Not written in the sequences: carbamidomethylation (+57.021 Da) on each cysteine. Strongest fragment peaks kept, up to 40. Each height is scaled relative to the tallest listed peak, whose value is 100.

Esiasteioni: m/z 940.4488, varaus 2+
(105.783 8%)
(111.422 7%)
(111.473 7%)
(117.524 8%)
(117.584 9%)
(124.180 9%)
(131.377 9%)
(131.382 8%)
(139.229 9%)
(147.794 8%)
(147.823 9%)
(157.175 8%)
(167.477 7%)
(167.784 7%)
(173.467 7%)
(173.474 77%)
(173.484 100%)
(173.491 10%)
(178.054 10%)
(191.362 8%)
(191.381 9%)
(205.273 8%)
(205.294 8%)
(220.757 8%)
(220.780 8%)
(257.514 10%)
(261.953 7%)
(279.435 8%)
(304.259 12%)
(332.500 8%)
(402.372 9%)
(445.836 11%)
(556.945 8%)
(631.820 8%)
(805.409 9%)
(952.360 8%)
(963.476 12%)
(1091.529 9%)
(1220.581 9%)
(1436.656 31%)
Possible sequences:
1. SIATASEEQSAASEEITR [probable]
Modifications: none
Monoisotopic mass: 1878.8807 Da
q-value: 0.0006
Organism: Nitratidesulfovibrio vulgaris
Order not shown by the fragments: S1-A5, S6-E7, S10-A11, A12-R18
Interpreted peaks: 805.409 is y7 | 963.476 is y9 | 1091.529 is y10 | 1220.581 is y11 | 1436.656 is y13

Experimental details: Biological source: Nitratidesulfovibrio vulgaris str. Hildenborough. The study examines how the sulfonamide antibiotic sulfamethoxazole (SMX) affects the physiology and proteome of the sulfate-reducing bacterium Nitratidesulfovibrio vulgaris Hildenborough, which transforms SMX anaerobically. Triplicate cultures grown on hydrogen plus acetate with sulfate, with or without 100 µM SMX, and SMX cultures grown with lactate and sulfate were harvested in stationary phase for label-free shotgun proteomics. The digesting enzyme was trypsin. Precursors were fragmented using HCD; instrument: Orbitrap Fusion.